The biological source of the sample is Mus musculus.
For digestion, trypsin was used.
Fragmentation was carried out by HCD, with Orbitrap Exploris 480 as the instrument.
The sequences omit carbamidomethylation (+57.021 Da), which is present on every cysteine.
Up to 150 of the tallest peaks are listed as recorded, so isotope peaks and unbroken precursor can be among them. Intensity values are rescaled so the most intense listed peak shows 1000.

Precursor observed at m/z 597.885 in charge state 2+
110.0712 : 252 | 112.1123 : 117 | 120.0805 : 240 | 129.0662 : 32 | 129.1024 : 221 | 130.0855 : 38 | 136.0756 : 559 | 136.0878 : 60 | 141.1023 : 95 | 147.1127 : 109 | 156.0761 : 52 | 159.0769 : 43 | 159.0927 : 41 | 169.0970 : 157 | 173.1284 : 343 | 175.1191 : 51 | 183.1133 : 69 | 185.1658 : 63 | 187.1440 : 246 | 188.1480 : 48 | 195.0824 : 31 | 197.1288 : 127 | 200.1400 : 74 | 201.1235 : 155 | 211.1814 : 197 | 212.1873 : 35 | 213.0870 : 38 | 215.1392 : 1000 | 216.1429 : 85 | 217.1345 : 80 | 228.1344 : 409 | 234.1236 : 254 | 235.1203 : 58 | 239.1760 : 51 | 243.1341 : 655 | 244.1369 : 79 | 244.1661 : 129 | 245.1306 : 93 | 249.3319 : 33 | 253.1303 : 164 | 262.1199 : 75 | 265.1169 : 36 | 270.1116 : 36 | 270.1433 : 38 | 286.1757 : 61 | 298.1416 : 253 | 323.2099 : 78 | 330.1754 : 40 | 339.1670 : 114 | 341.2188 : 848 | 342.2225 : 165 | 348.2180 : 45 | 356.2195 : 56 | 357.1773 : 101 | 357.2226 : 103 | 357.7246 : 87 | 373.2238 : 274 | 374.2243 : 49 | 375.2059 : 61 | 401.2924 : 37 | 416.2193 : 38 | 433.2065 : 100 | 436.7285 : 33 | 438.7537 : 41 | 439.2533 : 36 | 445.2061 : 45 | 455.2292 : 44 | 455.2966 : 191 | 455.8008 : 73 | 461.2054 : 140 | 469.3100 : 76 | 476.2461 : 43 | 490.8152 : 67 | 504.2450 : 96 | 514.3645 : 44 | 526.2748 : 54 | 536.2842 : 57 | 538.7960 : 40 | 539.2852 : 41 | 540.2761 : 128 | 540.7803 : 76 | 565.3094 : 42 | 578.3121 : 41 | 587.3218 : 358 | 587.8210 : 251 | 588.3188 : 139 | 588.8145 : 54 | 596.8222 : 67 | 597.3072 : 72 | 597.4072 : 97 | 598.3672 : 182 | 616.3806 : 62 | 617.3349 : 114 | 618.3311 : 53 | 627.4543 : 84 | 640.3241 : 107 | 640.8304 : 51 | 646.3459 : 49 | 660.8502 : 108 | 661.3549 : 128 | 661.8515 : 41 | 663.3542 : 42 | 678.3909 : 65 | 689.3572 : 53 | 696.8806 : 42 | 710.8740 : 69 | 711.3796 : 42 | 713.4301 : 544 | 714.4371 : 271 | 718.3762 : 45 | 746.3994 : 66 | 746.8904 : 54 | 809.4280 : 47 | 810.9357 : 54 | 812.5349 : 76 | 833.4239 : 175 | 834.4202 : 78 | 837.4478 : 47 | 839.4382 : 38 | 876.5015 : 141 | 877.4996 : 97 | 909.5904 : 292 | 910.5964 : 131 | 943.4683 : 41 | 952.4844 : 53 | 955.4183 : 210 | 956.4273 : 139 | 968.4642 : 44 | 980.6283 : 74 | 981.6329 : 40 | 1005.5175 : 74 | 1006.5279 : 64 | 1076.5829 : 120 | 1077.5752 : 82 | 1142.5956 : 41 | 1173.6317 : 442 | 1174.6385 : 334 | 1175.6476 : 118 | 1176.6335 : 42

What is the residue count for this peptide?
11 amino acid residues.

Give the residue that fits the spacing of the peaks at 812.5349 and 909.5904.
The step is 97.0555; proline (P) has residue mass 97.0528 and matches it.

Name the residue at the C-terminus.
Arginine (R).

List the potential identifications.
1. TLAPGQLILIR [very strong]

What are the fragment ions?
mz,ion
175.1191,y1
627.4543,y5
812.5349,y7
909.5904,y8
455.2966,y8++
980.6283,y9
490.8152,y9++
215.1392,b2
286.1757,b3
197.1288,b2-H2O
187.1440,a2
188.1480,a2 13C
216.1429,b2 13C
455.8008,y8++ 13C
910.5964,y8 13C
981.6329,y9 13C

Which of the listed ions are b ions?
b2 and b3.

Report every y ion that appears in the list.
y1, y5, y7, y8 and y9.

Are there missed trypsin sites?
None present.